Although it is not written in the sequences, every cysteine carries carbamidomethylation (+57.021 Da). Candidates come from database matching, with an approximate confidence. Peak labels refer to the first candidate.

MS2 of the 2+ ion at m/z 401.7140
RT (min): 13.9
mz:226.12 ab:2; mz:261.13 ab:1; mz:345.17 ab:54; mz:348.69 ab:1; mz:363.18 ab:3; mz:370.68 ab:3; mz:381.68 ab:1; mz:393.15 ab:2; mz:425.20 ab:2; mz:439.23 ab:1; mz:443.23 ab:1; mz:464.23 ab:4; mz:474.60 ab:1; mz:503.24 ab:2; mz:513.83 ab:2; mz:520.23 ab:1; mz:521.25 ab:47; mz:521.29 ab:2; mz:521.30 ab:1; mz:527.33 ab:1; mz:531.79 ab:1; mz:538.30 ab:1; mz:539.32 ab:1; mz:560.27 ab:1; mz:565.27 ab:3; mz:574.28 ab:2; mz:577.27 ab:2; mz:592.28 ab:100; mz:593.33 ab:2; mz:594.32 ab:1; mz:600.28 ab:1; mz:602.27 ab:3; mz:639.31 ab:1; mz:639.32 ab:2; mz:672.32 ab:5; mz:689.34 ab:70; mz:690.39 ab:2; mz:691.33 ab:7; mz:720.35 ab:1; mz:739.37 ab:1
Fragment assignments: y5^2+ (261.13) | y7^2+ (345.17) | y3 (363.18) | y4 (464.23) | y5-H2O (503.24) | y5 (521.25) | y6-H2O (574.28) | y6 (592.28) | y7-NH3 (672.32) | y7 (689.34)
Peptide call: IPAGTGMR - 99%
Theoretical neutral mass: 801.4167 Da; Intensity explained: 84%; Bond coverage: 5 of 7; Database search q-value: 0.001; Order taken from the database: G6-R8

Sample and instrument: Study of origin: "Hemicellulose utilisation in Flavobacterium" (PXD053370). Species of origin: Flavobacterium sp. F52. The sample: material: whole cells; medium: minimal A medium with glucose. Digestion enzyme: trypsin. The data come from Orbitrap Fusion.